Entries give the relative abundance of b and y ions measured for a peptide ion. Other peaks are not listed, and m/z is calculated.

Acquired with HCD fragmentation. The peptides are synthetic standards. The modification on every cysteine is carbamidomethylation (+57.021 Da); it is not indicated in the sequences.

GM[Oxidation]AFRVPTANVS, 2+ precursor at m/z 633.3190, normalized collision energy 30
106.050 30 y1
205.064 250 b2
205.118 270 y2
276.101 80 b3
339.673 20 b6++
388.200 40 b7++
438.723 80 b8++
474.242 200 b9++
491.246 30 y5
531.263 679 b10++
579.271 180 b5
580.798 260 b11++
588.299 140 y6
678.339 430 b6
687.367 30 y7
775.392 20 b7
843.468 50 y8
876.440 150 b8
947.477 400 b9
990.537 60 y9
1061.520 999 b10

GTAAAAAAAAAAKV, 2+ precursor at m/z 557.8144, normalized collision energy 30
118.086 180 y1
159.076 180 b2
230.114 220 b3
246.181 240 y2
301.151 420 b4
317.218 160 y3
372.188 310 b5
388.255 160 y4
443.225 190 b6
459.293 190 y5
499.275 30 b13++
514.262 100 b7
530.330 250 y6
585.299 110 b8
601.367 430 y7
656.336 80 b9
672.404 729 y8
727.373 60 b10
743.441 999 y9
798.410 40 b11
814.478 899 y10
885.515 390 y11
956.552 190 y12

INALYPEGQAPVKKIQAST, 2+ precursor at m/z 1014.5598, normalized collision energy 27
228.134 180 b2
299.171 999 b3
406.193 70 y4
412.255 420 b4
519.277 20 y5
575.319 220 b5
614.356 30 y12++
647.372 90 y6
672.372 10 b6
727.404 549 y14++
775.467 80 y7
801.414 20 b7
808.936 320 y15++
811.967 50 b15++
858.436 10 b8
865.478 70 y16++
875.996 110 b16++
900.996 110 y17++
911.515 110 b17++
955.031 80 b18++
958.018 50 y18++
971.588 240 y9
986.494 30 b9
1042.625 120 y10
1057.531 60 b10
1170.684 20 y11
1227.706 120 y12
1253.652 10 b12
1356.748 40 y13
1453.801 999 y14
1509.842 40 b14
1616.864 150 y15
1622.927 50 b15
1729.948 20 y16
1800.985 10 y17